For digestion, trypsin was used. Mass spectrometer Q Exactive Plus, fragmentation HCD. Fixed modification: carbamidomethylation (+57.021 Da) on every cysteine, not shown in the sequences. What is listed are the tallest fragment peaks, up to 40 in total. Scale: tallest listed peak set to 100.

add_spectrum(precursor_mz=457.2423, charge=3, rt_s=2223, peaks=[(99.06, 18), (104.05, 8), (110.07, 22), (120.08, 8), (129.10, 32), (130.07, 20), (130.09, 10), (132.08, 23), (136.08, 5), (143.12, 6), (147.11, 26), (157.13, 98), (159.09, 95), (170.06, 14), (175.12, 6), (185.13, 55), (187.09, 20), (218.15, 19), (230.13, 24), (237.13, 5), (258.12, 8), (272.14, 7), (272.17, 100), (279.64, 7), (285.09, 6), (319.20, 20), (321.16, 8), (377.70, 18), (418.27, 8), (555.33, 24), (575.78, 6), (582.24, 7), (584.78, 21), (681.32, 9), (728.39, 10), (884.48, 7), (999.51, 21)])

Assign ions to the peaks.
110.07 = imm(H), 129.10 = y(1)-H2O, 130.09 = y(1)-NH3, 147.11 = y(1), 157.13 = a(2), 159.09 = imm(W), 185.13 = b(2), 218.15 = y(2), 230.13 = int(AW-CO), 237.13 = int(HV), 258.12 = int(AW), 319.20 = y(3), 418.27 = y(4), 555.33 = y(5), 584.78 = y(10)-NH3++, 884.48 = y(8), 999.51 = y(9)

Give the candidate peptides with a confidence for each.
LAWDDTLHVTAK (99%)

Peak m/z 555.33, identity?
Ion: y(5). m/z: 555.33. Corresponds to the last 5 residues (HVTAK), charge 1+.

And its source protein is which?
beta-glucosidase (CCNA_01162, A0A0H3C5R6), residues 660 to 671.